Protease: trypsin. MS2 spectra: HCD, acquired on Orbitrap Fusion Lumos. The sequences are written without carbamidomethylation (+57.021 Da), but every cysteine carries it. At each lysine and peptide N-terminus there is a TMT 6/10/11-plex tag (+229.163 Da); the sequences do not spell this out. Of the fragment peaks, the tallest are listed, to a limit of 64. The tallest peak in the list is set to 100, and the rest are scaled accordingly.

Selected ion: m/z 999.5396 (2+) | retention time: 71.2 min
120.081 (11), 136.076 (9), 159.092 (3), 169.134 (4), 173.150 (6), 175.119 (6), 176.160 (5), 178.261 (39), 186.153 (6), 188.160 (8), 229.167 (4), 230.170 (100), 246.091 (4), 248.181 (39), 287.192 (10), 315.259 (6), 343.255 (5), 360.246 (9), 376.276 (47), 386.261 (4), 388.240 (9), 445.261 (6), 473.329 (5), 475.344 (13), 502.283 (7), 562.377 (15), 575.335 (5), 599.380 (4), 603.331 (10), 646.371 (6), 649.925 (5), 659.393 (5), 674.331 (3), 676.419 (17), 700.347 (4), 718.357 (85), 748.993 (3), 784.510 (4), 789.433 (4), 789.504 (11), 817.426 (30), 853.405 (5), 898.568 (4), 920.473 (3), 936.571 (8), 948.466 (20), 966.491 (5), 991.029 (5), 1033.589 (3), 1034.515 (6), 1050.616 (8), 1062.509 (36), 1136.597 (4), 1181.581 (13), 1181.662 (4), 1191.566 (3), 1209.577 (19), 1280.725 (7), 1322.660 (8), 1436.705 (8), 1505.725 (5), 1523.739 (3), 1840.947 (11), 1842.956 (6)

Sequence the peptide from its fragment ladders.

In neutral form, the 2+ precursor at m/z 999.5396 has a mass of 1997.065 Da.

y series, read from the C-terminus, beginning at water plus a proton (19.018):
y1 376.276: +357.258 = K(+229.16)
y2 475.344: +99.068 = V
y3 562.377: +87.033 = S
y4 676.419: +114.042 = N
y5 789.504: +113.085 = L/I
y6 936.571: +147.067 = F
y7 1050.616: +114.045 = N
y8 1181.662: +131.046 = M
y9 1280.725: +99.063 = V
How far from the last y ion to MH+? 717.35 = unidentified residues

b ions in order from the N-terminus, measured from a proton (1.007):
b1 287.192: +286.185 = G with the terminal +229.16
b2 388.240: +101.048 = T
b3 445.261: +57.021 = G
b4 502.283: +57.022 = G
b5 603.331: +101.048 = T
b6 718.357: +115.026 = D
b7 817.426: +99.069 = V
b8 948.466: +131.040 = M
b9 1062.509: +114.043 = N
b10 1209.577: +147.068 = F
b11 1322.660: +113.083 = L/I
b12 1436.705: +114.045 = N
b13 1523.739: +87.034 = S
From the end of the b ladder to the whole peptide (MH+, less water): 456.32 = a gap that fits K(+229.16) + V (order open)

GTGGTDVMNFLNSVK, calculated mass 1997.066 Da, is the peptide that was matched. The masses do not tell L from I, so that choice is not read from the ladders.

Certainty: 99%
Peak assignments:
m/z 230.170: cleaved tag
m/z 718.357: b6
m/z 376.276: y1
m/z 1062.509: b9
m/z 817.426: b7
m/z 948.466: b8
m/z 1209.577: b10
m/z 676.419: y4
m/z 562.377: y3
m/z 1181.581: a10
m/z 475.344: y2
m/z 120.081: imm F
m/z 789.504: y5
m/z 603.331: b5
m/z 287.192: b1
m/z 388.240: b2
m/z 360.246: a2
m/z 1436.705: b12
m/z 1050.616: y7
m/z 936.571: y6
m/z 1322.660: b11
m/z 1280.725: y9
m/z 502.283: b4
m/z 1034.515: a9
m/z 445.261: b3
m/z 1505.725: b13-H2O
m/z 575.335: a5
m/z 991.029: p-NH3 2+
m/z 659.393: y4-NH3
m/z 700.347: b6-H2O
m/z 789.433: a7
m/z 1181.662: y8
m/z 246.091: int. MN
m/z 1033.589: y7-NH3
m/z 1523.739: b13
m/z 920.473: a8
m/z 1191.566: b10-H2O